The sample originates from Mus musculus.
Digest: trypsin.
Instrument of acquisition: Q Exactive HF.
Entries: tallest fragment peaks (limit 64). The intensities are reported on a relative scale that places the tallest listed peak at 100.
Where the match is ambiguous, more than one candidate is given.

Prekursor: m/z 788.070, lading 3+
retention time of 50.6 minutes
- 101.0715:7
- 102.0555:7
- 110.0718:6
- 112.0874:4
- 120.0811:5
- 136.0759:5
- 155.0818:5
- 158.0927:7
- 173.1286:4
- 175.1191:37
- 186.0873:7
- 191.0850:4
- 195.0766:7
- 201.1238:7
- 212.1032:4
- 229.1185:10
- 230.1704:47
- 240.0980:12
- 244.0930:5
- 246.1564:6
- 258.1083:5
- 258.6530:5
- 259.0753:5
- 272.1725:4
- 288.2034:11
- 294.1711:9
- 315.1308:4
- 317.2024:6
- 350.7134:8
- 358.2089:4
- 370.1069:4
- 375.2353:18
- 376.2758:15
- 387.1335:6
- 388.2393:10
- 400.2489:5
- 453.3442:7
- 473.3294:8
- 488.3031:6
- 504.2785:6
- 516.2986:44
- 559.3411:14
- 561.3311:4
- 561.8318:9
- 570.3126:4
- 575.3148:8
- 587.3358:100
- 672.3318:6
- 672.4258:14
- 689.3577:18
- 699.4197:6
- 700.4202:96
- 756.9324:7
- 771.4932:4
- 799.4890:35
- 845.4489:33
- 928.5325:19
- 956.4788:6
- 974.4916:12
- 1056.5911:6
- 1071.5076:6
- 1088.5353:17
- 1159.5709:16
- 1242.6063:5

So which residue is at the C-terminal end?
Arginine (R).

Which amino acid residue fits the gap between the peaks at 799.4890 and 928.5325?
Here the gap is 129.0435, a match for glutamate (E) with its residue mass of 129.0426.

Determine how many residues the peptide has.
Residues: 20.

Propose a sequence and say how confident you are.
[+229.1629]-SAQALVEQM[+15.9949]ANEGVNAESIR, probability 0.99

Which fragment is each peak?
y1 (175.1191), y2 (288.2034), y3 (375.2353), y4 (504.2785), y5 (575.3148), y6 (689.3577), y8 (845.4489), y9 (974.4916), y10 (1088.5353), y11 (1159.5709), b1 (317.2024), b2 (388.2393), b3 (516.2986), b4 (587.3358), b5 (700.4202), b6 (799.4890), b7 (928.5325), b8 (1056.5911), y1-17 (158.0927), y3-17 (358.2089), y6-17 (672.3318), y9-18 (956.4788), y10-17 (1071.5076), y12-64 (1242.6063), b4-17 (570.3126), a3 (488.3031), a4 (559.3411), a5 (672.4258), a6 (771.4932), int SI-28 (173.1286), int AN (186.0873), int SI (201.1238), int VE (229.1185), int EQ-18 (240.0980), int NE (244.0930), int EQ (258.1083), int ANE (315.1308), immonium Q (101.0715), immonium E (102.0555), immonium R-17 (112.0874), tag ion (230.1704)